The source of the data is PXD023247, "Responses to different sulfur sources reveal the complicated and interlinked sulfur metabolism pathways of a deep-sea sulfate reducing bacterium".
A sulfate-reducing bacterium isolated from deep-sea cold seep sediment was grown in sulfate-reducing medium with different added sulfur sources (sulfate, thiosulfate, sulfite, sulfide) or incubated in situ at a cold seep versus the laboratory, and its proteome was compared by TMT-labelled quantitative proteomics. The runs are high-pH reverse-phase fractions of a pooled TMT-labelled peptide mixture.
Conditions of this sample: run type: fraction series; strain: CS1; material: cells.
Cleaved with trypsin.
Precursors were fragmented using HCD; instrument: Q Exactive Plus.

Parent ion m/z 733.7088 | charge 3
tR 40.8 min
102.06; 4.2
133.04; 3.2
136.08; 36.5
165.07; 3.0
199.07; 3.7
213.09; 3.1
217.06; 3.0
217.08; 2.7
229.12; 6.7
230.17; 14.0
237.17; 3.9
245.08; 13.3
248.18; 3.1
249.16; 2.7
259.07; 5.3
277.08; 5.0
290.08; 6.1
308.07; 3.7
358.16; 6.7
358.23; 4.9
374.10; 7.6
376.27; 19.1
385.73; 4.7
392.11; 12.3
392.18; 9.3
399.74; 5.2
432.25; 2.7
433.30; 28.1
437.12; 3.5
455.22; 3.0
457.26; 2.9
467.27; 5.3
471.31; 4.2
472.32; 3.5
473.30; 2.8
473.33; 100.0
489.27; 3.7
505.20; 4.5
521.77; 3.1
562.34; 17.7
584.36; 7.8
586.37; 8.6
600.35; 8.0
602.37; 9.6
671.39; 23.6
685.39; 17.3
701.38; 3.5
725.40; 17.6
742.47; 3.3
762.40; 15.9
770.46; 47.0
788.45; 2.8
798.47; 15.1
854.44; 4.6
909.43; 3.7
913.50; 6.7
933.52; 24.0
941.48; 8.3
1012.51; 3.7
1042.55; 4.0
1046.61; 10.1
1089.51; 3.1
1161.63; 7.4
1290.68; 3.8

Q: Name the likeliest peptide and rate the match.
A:
1. [TMT6plex]-QIEAVYLDEM[Oxidation]C[Carbamidomethyl]EPK[TMT6plex] (prob. 99%)

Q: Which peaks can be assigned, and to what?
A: 376.27 (y(1)), 473.33 (y(2)), 237.17 (y(2)^2), 602.37 (y(3)), 762.40 (y(4)), 909.43 (y(5)), 455.22 (y(5)^2), 358.23 (b(1)), 471.31 (b(2)), 600.35 (b(3)), 671.39 (b(4)), 770.46 (b(5)), 933.52 (b(6)), 1046.61 (b(7)), 1161.63 (b(8)), 1290.68 (b(9)), 584.36 (y(3)-H2O), 1089.51 (y(7)-CH4SO), 742.47 (a(5)), 217.08 (internal DE-CO), 229.12 (internal LD), 245.08 (internal DE), 259.07 (internal EM[Oxidation]-H2O), 277.08 (internal EM[Oxidation]), 290.08 (internal C[Carbamidomethyl]E), 308.07 (internal M[Oxidation]C[Carbamidomethyl]), 358.16 (internal LDE), 374.10 (internal DEM[Oxidation]-H2O), 392.11 (internal DEM[Oxidation]), 392.18 (internal YLD), 437.12 (internal EM[Oxidation]C[Carbamidomethyl]), 505.20 (internal LDEM[Oxidation]), 102.06 (imm(E)), 133.04 (imm(C(cam))), 136.08 (imm(Y)), 230.17 (whole tag)